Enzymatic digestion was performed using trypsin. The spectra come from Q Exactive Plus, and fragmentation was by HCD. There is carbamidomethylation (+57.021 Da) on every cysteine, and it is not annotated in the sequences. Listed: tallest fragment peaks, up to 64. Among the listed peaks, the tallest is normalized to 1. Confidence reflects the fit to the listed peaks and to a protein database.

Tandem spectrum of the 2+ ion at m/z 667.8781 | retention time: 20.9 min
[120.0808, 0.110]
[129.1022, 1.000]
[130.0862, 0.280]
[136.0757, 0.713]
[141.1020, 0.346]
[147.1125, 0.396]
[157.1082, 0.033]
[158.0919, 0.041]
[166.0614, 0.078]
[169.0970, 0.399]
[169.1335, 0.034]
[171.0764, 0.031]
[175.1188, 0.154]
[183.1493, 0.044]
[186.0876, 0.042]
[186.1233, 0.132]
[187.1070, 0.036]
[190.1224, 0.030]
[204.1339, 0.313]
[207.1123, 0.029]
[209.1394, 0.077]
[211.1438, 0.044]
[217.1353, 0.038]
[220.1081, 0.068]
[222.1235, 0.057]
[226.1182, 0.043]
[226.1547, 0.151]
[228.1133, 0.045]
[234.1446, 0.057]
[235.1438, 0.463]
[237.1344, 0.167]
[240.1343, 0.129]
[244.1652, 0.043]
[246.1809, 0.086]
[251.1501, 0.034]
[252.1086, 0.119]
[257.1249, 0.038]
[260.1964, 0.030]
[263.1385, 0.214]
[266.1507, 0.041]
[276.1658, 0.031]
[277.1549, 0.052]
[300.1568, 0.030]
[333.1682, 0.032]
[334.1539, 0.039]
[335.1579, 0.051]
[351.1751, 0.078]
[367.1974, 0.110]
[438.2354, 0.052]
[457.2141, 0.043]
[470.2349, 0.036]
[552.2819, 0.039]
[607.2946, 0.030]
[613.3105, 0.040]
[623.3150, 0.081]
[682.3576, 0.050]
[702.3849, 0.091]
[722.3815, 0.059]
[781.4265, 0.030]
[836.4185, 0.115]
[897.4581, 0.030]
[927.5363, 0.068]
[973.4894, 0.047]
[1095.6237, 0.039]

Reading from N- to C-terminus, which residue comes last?
Lysine (K).

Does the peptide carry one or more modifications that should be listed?
No modification to report.

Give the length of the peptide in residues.
Residues: 13.

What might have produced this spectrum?
APAPAPKPEMVVK
Assignment confidence: confident, 99%
Other candidates: nothing close

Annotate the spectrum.
147.1125 y1 | 246.1809 y2 | 702.3849 y6 | 927.5363 y8 | 1095.6237 y10 | 169.0970 b2 | 240.1343 b3 | 129.1022 y1-H2O | 130.0862 y1-NH3 | 222.1235 b3-H2O | 973.4894 b10-NH3 | 141.1020 a2 | 266.1507 int PAP | 457.2141 int PEMV | 682.3576 int PKPEMV